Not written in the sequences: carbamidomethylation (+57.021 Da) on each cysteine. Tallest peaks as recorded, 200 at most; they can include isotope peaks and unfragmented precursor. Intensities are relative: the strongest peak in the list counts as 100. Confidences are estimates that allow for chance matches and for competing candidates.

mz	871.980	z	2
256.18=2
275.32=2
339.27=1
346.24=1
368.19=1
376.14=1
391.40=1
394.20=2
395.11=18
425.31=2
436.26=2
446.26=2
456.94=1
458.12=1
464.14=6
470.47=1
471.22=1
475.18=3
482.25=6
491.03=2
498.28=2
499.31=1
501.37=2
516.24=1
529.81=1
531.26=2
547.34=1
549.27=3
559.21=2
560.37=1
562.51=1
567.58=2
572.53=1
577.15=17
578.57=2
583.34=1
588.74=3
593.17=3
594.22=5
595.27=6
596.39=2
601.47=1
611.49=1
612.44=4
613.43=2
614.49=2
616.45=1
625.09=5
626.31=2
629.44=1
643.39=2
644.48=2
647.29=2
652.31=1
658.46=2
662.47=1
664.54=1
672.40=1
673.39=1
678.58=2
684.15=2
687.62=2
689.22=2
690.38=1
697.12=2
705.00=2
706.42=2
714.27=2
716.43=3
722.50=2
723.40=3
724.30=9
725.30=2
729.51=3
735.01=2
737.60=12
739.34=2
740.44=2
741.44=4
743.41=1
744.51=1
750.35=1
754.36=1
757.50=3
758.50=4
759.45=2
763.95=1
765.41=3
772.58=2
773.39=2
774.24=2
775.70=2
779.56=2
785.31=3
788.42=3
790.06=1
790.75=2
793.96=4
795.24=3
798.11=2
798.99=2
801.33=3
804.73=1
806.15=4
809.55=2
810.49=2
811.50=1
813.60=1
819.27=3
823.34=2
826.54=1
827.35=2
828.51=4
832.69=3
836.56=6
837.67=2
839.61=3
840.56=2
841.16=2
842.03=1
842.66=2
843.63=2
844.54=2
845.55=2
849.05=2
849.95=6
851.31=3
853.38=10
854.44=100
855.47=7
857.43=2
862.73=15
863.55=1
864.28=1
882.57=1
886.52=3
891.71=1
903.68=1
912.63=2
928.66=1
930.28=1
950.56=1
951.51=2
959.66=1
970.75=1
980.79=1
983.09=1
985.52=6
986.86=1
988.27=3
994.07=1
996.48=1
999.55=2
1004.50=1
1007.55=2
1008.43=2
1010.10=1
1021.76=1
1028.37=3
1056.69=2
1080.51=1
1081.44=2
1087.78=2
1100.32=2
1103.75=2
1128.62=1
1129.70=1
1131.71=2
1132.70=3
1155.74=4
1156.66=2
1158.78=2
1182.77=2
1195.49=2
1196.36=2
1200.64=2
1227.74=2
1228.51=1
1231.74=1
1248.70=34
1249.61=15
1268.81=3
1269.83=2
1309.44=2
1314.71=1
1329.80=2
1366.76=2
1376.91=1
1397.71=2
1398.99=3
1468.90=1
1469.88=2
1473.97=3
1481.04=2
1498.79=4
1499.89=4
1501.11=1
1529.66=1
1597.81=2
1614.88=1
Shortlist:
  VGLPKPFMDAVIEAQK (prob. 99%)
Mods: none; Molecular formula: C80H131N19O22S; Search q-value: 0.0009; Taxon: Thermaerobacillus caldiproteolyticus
Assigned peaks: 475.18 -> y4, 687.62 -> y6, 758.50 -> y7, 1248.70 -> y11, 1473.97 -> y13, 737.60 -> y13²⁺, 985.52 -> b9, 1056.69 -> b10, 1155.74 -> b11, 1268.81 -> b12, 1397.71 -> b13, 740.44 -> y7-H2O, 741.44 -> y7-NH3, 853.38 -> b8-NH3, 862.73 -> p-H2O²⁺, 759.45 -> y7+i, 1156.66 -> b11+i, 1249.61 -> y11+i, 1269.83 -> b12+i

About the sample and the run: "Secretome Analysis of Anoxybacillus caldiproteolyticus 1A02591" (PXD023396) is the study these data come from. Taxon: Thermaerobacillus caldiproteolyticus. The sample: strain: 1A02591; material: culture supernatant (secretome); medium: casein medium (0.3% casein, 0.2% yeast extract, artificial seawater, pH 7.5); time: 12 h growth at 55°C; extract: TCA/acetone precipitated proteins, trypsin digest; genome: JAEILW000000000. Proteolysis: trypsin. Acquired on LTQ Orbitrap Elite with CID. The fragment scans are low resolution (about ±0.5 m/z).